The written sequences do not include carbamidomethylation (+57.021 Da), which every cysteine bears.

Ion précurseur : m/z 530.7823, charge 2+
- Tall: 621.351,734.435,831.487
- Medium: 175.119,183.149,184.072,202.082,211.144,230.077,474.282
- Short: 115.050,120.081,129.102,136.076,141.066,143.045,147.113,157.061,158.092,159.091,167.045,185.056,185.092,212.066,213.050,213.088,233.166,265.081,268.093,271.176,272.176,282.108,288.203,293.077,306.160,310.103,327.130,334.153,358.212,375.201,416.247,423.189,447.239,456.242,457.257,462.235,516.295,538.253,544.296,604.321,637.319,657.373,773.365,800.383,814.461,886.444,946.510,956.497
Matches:
- NDPLFWLR | almost certain
Formula: C51H73N13O12
Explained intensity: 83%
Backbone bonds with an ion: 7 of 7
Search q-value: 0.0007
Peak annotations: {"175.119": "y1", "288.203": "y2", "474.282": "y3", "621.351": "y4", "734.435": "y5", "831.487": "y6", "416.247": "y6²⁺", "946.510": "y7", "230.077": "b2", "327.130": "b3", "773.365": "b6", "886.444": "b7", "158.092": "y1-NH3", "271.176": "y2-NH3", "457.257": "y3-NH3", "604.321": "y4-NH3", "814.461": "y6-NH3", "212.066": "b2-H2O", "213.050": "b2-NH3", "310.103": "b3-NH3", "423.189": "b4-NH3", "202.082": "a2", "183.149": "int(PL-CO)", "185.092": "int(DP-CO)", "211.144": "int(PL)", "213.088": "int(DP)", "306.160": "int(FW-CO)", "334.153": "int(FW)", "358.212": "int(PLF)", "447.239": "int(LFW)", "657.373": "int(PLFWL)", "120.081": "imm(F)", "159.091": "imm(W)"}

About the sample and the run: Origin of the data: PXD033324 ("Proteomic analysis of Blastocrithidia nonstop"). The sample: organism: Blastocrithidia nonstop; strain: p57; material: cells; extract: tryptic peptides (FASP). Protease: trypsin. Acquisition: HCD on LTQ Orbitrap Elite.